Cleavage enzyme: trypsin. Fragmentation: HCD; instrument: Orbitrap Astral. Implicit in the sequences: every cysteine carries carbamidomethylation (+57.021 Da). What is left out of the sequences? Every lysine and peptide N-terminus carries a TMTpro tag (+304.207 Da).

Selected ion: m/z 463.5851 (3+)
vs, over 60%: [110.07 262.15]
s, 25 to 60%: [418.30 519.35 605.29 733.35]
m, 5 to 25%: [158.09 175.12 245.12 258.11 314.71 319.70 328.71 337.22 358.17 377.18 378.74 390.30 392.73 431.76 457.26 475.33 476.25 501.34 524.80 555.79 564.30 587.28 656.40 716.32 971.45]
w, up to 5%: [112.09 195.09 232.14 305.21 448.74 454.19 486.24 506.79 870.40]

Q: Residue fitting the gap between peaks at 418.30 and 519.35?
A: A residue mass of 101.05, that of threonine (T), matches the observed gap of 101.05.

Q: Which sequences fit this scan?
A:
#1 ITHQEVDSR: confident, 99%

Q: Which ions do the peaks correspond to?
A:
175.12  y1
262.15  y2
377.18  y3
476.25  y4
605.29  y5
733.35  y6
870.40  y7
971.45  y8
418.30  b1
519.35  b2
656.40  b3
328.71  b3(2+)
392.73  b4(2+)
457.26  b5(2+)
506.79  b6(2+)
564.30  b7(2+)
158.09  y1-NH3
245.12  y2-NH3
587.28  y5-H2O
716.32  y6-NH3
358.17  y6-H2O(2+)
501.34  b2-H2O
319.70  b3-H2O(2+)
448.74  b5-NH3(2+)
555.79  b7-NH3(2+)
390.30  a1
258.11  int(QE)
110.07  immonium H
112.09  immonium R-NH3
305.21  intact tag

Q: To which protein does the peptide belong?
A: Histone-lysine N-methyltransferase SETD7 (SETD7, Q8WTS6), residues 250 to 258.

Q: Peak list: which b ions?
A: b1, b2, b3, b4, b5, b6 and b7.

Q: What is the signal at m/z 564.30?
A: Ion: b7(2+). m/z: 564.30. Corresponds to the first 7 residues (ITHQEVD), charge 2+.

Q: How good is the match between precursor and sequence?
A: The calculated m/z comes out at 463.5866, for an error of -3.3 ppm.